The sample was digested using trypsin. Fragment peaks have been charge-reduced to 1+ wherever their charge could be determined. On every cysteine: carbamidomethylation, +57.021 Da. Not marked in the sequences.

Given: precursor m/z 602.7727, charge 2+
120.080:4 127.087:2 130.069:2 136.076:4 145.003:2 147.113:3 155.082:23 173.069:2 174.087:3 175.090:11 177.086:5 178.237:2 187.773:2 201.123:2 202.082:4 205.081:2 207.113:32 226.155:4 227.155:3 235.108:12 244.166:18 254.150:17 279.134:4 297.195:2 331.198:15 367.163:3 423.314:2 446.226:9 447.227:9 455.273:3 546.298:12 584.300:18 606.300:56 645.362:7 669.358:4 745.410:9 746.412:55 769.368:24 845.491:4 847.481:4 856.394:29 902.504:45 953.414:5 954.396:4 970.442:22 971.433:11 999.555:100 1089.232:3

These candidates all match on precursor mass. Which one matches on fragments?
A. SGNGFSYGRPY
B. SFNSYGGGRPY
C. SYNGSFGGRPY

Choose B, SFNSYGGGRPY. Count the b and y ions that match: 1 for A, 6 for B and 1 for C.

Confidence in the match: confident, 99%
Peaks accounted for: 279.134 -> y2, 606.300 -> y6, 769.368 -> y7, 856.394 -> y8, 970.442 -> y9, 235.108 -> b2, 953.414 -> y9-NH3, 207.113 -> a2, 120.080 -> immonium F, 136.076 -> immonium Y